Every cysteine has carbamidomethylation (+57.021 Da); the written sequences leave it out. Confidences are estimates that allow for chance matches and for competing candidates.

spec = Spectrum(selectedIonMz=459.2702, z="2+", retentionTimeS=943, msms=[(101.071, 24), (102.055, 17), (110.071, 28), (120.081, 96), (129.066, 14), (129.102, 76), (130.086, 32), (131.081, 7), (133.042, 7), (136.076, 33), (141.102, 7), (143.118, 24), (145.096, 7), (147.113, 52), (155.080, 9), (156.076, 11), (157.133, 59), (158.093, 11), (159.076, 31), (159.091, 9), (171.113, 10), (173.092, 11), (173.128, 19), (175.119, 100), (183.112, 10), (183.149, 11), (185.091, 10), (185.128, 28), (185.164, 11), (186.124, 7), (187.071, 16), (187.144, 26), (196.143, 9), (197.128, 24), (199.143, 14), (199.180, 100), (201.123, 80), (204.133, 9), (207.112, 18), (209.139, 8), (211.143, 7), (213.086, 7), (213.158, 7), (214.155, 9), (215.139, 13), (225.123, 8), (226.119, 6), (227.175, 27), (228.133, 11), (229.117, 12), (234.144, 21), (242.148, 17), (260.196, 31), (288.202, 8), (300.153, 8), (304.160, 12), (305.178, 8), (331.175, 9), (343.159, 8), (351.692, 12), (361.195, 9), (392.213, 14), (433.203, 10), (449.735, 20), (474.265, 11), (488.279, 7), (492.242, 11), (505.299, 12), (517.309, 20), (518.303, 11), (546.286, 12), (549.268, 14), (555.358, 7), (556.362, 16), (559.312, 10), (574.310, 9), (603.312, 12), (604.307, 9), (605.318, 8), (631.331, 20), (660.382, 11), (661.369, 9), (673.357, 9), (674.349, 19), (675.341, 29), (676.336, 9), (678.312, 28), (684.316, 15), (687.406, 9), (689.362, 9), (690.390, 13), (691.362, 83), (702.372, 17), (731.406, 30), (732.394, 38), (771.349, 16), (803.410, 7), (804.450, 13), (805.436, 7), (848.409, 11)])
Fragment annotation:
y1 +K: 147.113
y2 +S: 234.144
y3 +A: 305.178
y4 +S: 392.213
y5 +I: 505.299
y7 +GE: 691.362
y8 +I: 804.450
b2 +II: 227.175
y1-18: 129.102
y1-17: 130.086
y5-17: 488.279
y7-18: 673.357
a2: 199.180
internal IGE: 300.153
E immonium: 102.055
Likeliest peptide: IIGEISASK - 0.99
Modified residues: none; Theoretical neutral mass: 916.5229 Da; Error: +3.2 ppm; Matched intensity: 25%; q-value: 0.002; Precursor neutral mass: 916.526 Da

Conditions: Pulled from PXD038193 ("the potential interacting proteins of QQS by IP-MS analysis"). Organism(s): Arabidopsis thaliana. Sample details: material: anthers; time: flower stage 12-15; genotype: QQS overexpression (35S:QQS-Flag); extract: anti-FLAG immunoprecipitation. Proteins were proteolysed with trypsin. For these measurements the instrument was LTQ and fragmentation was done by HCD.